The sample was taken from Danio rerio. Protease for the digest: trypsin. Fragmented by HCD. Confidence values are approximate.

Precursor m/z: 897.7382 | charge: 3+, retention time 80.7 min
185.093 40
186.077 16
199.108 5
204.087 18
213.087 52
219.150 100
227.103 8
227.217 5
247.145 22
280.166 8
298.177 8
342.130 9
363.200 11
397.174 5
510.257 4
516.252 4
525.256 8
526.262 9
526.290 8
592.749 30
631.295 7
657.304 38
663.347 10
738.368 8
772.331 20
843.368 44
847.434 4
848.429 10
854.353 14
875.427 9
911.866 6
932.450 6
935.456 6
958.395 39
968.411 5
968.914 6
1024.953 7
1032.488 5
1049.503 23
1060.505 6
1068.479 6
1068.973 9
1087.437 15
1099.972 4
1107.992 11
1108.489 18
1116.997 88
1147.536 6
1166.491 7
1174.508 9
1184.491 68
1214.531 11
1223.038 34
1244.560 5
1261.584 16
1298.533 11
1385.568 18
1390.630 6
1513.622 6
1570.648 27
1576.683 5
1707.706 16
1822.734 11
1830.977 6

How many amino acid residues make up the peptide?
Number of residues: 24.

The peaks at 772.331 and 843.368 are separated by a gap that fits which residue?
The difference is 71.037, which corresponds to alanine (A), residue mass 71.037.

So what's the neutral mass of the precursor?
2690.193 Da, i.e. (m/z − 1.00728) × 3.

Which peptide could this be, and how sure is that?
  FVPDPSLLDHGQSNPEDADMYSTR (confidence 0.99)

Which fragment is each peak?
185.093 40 PS internal
186.077 16 unassigned
199.108 5 PE-CO internal
204.087 18 unassigned
213.087 52 PD internal
219.150 100 a2
227.103 8 PE internal
227.217 5 unassigned
247.145 22 b2
280.166 8 PSL-H2O internal
298.177 8 PSL internal
342.130 9 PED internal
363.200 11 y3
397.174 5 PDPS internal
510.257 4 PDPSL internal
516.252 4 unassigned
525.256 8 unassigned
526.262 9 y4
526.290 8 PSLLD internal
592.749 30 y10++
631.295 7 unassigned
657.304 38 y5
663.347 10 PSLLDH internal
738.368 8 unassigned
772.331 20 y6
843.368 44 y7
847.434 4 unassigned
848.429 10 unassigned
854.353 14 y15++
875.427 9 unassigned
911.866 6 y16++
932.450 6 unassigned
935.456 6 unassigned
958.395 39 y8
968.411 5 y17++
968.914 6 y17++ isotope
1024.953 7 y18++
1032.488 5 unassigned
1049.503 23 unassigned
1060.505 6 unassigned
1068.479 6 y19++
1068.973 9 y19++ isotope
1087.437 15 y9
1099.972 4 unassigned
1107.992 11 y20-H2O++
1108.489 18 y20-NH3++
1116.997 88 y20++
1147.536 6 unassigned
1166.491 7 unassigned
1174.508 9 y21++
1184.491 68 y10
1214.531 11 y22-NH3++
1223.038 34 y22++
1244.560 5 unassigned
1261.584 16 unassigned
1298.533 11 y11
1385.568 18 y12
1390.630 6 unassigned
1513.622 6 y13
1570.648 27 y14
1576.683 5 unassigned
1707.706 16 y15
1822.734 11 y16
1830.977 6 unassigned

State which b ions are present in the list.
b2.

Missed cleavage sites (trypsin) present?
No site was missed.

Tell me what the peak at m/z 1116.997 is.
The peak at m/z 1116.997 comes from y20++, that is, the last 20 residues (PSLLDHGQSNPEDADMYSTR), charge 2+.